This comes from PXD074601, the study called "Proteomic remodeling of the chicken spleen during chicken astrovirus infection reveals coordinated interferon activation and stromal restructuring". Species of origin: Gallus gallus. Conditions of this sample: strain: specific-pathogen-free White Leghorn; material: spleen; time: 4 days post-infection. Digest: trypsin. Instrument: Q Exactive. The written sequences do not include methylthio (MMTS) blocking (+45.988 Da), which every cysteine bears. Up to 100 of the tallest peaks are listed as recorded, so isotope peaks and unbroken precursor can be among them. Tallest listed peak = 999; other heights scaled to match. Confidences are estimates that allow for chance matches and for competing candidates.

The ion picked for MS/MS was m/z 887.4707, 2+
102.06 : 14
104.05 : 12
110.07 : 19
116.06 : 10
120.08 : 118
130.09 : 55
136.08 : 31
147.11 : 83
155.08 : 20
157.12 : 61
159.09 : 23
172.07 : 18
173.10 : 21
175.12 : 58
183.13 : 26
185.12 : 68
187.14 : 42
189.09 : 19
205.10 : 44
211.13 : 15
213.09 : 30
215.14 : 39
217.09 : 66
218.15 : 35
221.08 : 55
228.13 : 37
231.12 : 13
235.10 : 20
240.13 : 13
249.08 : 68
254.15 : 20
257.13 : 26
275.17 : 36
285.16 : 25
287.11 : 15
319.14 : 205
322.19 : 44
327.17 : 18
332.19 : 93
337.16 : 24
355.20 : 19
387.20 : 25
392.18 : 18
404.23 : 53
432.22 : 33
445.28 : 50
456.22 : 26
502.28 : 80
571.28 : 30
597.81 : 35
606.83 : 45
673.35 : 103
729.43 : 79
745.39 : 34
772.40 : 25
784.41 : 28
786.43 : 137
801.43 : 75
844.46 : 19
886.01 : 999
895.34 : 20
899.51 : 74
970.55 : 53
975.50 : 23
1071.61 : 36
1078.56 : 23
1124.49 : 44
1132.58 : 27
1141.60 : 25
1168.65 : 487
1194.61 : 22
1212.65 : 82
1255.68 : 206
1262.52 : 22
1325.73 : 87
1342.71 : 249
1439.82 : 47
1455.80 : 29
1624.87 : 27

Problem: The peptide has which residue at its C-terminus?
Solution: That is arginine (R).

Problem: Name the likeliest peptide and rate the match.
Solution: FGNLSSPTAILGNPMVR
Reliability: firm, 99%

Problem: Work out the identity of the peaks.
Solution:
175.12 → y1
502.28 → y4
673.35 → y6
786.43 → y7
899.51 → y8
970.55 → y9
1071.61 → y10
1168.65 → y11
1255.68 → y12
1342.71 → y13
1455.80 → y14
205.10 → b2
319.14 → b3
432.22 → b4
404.23 → a4
172.07 → internal-GN
228.13 → internal-NL
231.12 → internal-MV
285.16 → internal-GNL
104.05 → imm(M)
120.08 → imm(F)

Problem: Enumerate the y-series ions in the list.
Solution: y1, y4, y6, y7, y8, y9, y10, y11, y12, y13 and y14.